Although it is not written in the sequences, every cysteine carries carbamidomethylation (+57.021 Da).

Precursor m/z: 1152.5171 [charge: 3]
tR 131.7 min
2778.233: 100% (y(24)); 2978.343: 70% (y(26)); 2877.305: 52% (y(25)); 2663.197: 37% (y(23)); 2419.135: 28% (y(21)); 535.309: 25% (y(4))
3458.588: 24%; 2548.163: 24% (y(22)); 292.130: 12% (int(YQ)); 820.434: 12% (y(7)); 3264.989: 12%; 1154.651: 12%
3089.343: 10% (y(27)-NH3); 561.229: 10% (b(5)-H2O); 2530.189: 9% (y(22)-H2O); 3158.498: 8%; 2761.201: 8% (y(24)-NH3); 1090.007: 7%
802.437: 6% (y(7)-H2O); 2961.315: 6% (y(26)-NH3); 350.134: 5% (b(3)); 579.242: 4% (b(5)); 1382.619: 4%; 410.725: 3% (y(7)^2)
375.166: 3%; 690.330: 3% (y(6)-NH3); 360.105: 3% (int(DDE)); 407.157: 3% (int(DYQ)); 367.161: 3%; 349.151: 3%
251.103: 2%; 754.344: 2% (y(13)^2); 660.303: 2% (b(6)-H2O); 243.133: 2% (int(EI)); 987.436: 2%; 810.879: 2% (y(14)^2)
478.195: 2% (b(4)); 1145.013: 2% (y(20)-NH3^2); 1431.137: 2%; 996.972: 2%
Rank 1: ADYQTVDDEIEANIEEIEANEEDIGDGFRR
Conf.: very likely, 90%
Mods: none; Chemical formula: C144H219N39O60; Calculated monoisotopic mass: 3454.5284 Da; Precursor error: +0.3 ppm; Order not shown by the fragments: A1-Y3, I10-E16, E18-D23, I24-D26, G27-R30

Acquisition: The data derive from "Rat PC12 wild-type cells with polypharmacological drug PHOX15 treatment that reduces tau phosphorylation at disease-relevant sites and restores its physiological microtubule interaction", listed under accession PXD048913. Sample: Rattus norvegicus. Proteins were digested with trypsin. These spectra were measured on Q Exactive.